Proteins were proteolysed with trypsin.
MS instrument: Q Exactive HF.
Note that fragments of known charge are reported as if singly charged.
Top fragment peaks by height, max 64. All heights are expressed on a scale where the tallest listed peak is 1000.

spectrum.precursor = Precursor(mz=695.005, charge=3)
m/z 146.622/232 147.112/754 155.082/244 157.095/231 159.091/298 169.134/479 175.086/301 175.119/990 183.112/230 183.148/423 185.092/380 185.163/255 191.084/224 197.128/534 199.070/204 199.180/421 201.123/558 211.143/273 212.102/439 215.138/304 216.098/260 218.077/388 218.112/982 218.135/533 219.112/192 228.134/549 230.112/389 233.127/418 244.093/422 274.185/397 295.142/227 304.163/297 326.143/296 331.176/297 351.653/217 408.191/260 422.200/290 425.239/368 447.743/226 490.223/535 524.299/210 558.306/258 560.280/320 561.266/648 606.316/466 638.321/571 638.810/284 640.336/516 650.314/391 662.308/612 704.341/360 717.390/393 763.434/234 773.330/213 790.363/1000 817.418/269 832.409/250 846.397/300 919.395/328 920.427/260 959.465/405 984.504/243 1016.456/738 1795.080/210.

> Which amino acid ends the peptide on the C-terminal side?
That is arginine (R).

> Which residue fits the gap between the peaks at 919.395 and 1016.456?
That is a gap of 97.061, so it matches proline (P) (residue mass 97.053).

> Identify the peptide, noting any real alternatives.
ENPVLDVVSNPEQTAGEER (prob. 99%)

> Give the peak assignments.
175.119 y1, 212.102 internal TAG-H2O, 216.098 a2, 230.112 internal TAG, 244.093 b2, 304.163 y2, 422.200 b4-H2O, 425.239 internal PVLD, 490.223 y4, 561.266 y5, 650.314 b6-H2O, 662.308 y6, 773.330 y7-NH3, 790.363 y7, 919.395 y8, 1016.456 y9

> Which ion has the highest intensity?
Ion: y7. m/z: 790.363. Corresponds to the last 7 residues (QTAGEER), charge 1+.

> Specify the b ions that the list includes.
b2.

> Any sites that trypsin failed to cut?
Missed sites: 0.